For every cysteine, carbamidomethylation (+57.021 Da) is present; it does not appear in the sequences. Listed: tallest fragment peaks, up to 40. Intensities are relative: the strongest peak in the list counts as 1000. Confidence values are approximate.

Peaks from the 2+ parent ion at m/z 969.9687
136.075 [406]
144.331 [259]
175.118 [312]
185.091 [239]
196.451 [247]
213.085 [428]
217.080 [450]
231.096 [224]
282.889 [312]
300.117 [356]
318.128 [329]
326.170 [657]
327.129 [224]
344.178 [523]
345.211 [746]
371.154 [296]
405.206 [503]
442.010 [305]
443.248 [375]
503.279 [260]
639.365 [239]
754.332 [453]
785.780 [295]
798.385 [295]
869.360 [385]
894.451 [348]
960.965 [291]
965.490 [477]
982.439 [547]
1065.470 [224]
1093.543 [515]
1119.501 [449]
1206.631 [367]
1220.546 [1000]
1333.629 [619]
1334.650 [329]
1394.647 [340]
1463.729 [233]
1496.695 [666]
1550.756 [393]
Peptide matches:
- SETASEQLQAYLDGTPTK (prob. 0.99)
Mods: none | Mass error: +0.5 ppm | Matched intensity: 34% | Bond coverage: 10 of 17 | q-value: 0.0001 | From protein: THAP domain containing 12b (THAP12, A0A671Y2F1) | Position in protein: 718-735 | Measured neutral mass: 1937.923 Da
Assigned peaks: 345.211 y3, 503.279 y5, 894.451 y8, 965.490 y9, 1093.543 y10, 1206.631 y11, 1463.729 y13, 1550.756 y14, 217.080 b2, 318.128 b3, 300.117 b3-H2O, 371.154 b4-H2O, 960.965 precursor-H2O^2+, 136.075 imm(Y)
Apparently also in the isolation window: ETLVYLTHLDYADTER (2+), giving 175.118 y1, 231.096 b2, 344.178 b3, 405.206 y3, 443.248 b4, 754.332 y6, 869.360 y7, 982.439 y8, 1119.501 y9, 1220.546 y10, 1333.629 y11, 1496.695 y12

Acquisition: Sample origin: Sparus aurata. Experimental condition: material: skin mucus; treatment: repeated net-handling. Proteins were digested with trypsin. Spectrometer: Q Exactive.